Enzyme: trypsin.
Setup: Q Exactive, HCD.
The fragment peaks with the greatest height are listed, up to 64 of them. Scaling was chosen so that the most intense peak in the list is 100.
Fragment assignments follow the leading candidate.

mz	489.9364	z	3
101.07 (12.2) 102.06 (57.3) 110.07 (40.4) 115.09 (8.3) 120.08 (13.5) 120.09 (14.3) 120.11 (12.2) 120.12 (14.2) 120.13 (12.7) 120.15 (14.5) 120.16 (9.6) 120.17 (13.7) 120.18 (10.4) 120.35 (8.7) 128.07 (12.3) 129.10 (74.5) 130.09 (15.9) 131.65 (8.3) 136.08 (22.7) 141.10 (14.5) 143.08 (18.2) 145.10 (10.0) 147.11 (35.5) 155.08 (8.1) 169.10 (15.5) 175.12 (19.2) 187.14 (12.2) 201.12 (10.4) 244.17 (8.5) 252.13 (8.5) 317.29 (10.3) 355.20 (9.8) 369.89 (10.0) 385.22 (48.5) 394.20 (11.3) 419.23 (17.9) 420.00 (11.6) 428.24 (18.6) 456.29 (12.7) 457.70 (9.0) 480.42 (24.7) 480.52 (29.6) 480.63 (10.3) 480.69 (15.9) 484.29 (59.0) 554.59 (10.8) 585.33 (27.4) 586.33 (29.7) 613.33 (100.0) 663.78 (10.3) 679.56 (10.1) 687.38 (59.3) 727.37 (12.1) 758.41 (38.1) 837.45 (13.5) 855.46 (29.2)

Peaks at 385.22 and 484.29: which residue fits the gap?
Peak-to-peak difference 99.07; matches valine (V), residue mass 99.07.

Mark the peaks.
147.11 -> y1+ | 586.33 -> y5+ | 687.38 -> y6+ | 758.41 -> y7+ | 855.46 -> y8+ | 428.24 -> y8++ | 385.22 -> b3+ | 484.29 -> b4+ | 613.33 -> b5+ | 129.10 -> y1-H2O+ | 130.09 -> y1-NH3+ | 355.20 -> y3-H2O+ | 837.45 -> y8-H2O+ | 419.23 -> y8-H2O++ | 120.08 -> b2-NH3++ | 456.29 -> a4+ | 585.33 -> a5+ | 141.10 -> int(PA-CO) | 169.10 -> int(PA) | 102.06 -> imm. E

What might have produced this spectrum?
RVEVEPATGRPEK
Probability: 0.99

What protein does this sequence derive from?
Protein virilizer (vir, Q9W1R5), residues 1701 to 1713.

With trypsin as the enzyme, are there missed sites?
1, C-terminal to R1.

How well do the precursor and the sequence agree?
Against the calculated m/z of 489.9353, the error is +2.2 ppm.